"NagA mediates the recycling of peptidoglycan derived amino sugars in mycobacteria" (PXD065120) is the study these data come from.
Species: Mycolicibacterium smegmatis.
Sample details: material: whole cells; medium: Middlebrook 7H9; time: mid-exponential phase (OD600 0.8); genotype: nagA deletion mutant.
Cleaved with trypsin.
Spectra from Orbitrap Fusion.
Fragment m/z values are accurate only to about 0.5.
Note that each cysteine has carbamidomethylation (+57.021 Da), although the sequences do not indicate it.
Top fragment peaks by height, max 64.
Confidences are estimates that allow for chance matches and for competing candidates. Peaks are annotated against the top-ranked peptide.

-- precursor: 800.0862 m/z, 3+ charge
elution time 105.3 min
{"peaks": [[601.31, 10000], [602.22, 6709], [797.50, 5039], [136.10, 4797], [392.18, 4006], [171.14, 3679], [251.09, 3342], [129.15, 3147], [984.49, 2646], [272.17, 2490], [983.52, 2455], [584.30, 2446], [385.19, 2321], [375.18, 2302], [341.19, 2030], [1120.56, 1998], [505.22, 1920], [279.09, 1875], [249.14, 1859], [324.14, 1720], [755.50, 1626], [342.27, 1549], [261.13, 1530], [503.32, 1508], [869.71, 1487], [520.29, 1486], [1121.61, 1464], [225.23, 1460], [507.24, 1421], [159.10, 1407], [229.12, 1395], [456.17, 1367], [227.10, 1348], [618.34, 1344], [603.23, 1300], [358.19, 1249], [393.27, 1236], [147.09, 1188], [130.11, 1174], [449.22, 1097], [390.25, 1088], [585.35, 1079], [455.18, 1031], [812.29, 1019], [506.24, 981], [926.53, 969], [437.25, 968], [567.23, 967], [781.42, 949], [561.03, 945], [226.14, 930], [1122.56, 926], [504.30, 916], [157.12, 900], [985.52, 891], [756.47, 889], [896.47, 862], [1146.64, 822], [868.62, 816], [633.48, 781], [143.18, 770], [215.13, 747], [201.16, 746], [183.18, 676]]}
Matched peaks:
ion	m/z
y1-H2O+	129.15
imm(Y)	136.10
a2+	143.18
y1+	147.09
imm(W)	159.10
b2+	171.14
y2+	261.13
y3-NH3+	358.19
y3+	375.18
b4+	385.19
y4+	504.30
a5+	520.29
y9++	561.03
y5-NH3+	584.30
y5-NH3+ 13C	585.35
y5+	601.31
a6+	633.48
y12++	755.50
y7+	797.50
y13++	812.29
y14++	869.71
y8+	983.52
y9+	1120.56
y9+ 13C	1121.61
Candidate: LGVDYLDLYLIHWPVPENNK
Certainty: 99%
Close rivals: n/a
Mods: none
Chemical formula: C114H168N26O31
Matched intensity: 47%
Bond coverage: 13 of 19
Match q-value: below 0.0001
Protein match: Aldo-keto reductase MSMEG_2408/MSMEI_2347 (MSMEG_2408, A0QV10)
Position in protein: 96-115
Observed mass: 2397.237 Da